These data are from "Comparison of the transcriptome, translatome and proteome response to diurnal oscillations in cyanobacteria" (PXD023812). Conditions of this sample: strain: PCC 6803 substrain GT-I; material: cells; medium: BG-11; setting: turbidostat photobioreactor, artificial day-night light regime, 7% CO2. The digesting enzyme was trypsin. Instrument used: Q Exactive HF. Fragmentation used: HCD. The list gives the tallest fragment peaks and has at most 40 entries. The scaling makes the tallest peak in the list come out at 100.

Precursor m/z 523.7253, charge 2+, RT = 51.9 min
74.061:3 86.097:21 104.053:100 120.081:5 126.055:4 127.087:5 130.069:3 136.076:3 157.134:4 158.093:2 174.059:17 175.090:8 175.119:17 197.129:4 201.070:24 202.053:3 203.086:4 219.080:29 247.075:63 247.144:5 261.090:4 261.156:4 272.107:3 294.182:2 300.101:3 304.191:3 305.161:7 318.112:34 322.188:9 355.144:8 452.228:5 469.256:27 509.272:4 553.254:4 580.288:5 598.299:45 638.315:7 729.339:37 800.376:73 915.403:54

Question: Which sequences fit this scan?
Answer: MDAMEFFR
Confidence: 99%

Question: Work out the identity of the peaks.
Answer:
imm(M) 104.053
imm(F) 120.081
y1-NH3 158.093
internal-AM-CO 175.090
y1 175.119
internal-AM 203.086
a2 219.080
b2 247.075
internal-ME 261.090
b3-H2O 300.101
y2-NH3 305.161
b3 318.112
y2 322.188
y3-NH3 452.228
y3 469.256
y4-H2O 580.288
y4 598.299
y5 729.339
y6 800.376
y7 915.403

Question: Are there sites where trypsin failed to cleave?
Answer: No missed cleavages.

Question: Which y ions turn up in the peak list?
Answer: y1, y2, y3, y4, y5, y6 and y7.